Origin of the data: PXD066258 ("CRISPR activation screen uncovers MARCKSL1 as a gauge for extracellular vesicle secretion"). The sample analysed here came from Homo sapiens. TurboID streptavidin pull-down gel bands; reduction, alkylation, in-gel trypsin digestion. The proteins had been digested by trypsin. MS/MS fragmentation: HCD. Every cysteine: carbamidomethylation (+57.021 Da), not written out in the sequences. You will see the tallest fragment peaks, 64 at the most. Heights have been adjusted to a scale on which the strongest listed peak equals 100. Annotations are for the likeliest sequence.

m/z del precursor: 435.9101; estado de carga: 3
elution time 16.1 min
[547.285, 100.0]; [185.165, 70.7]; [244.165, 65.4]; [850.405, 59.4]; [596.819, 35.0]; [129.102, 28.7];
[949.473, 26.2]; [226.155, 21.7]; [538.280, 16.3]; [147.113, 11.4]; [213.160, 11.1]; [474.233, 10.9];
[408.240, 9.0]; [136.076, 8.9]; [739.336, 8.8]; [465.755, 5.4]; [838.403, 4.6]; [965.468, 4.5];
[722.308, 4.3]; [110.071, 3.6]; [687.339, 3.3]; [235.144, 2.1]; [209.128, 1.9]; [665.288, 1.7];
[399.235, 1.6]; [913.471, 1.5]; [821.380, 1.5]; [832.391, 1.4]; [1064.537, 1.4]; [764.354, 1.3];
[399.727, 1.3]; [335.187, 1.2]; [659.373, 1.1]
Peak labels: 147.113 = y1 +K, 244.165 = y2 +P, 659.373 = y6, 408.240 = y7++ +R, 465.755 = y8++ +D, 547.285 = y9++ +Y, 596.819 = y10++ +V, 213.160 = b2 +LV, 129.102 = y1-H2O, 226.155 = y2-H2O, 399.235 = y7-H2O++, 399.727 = y7-NH3++, 913.471 = y8-NH3, 538.280 = y9-H2O++, 185.165 = a2, 136.076 = imm(Y)
Candidates:
1. LVYDRETGKPK (high, 99%)
Formula: C58H96N16O18; Monoisotopic mass: 1304.7089 Da; Mass error: -0.3 ppm; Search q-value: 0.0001; Order not shown by the fragments: E6-K9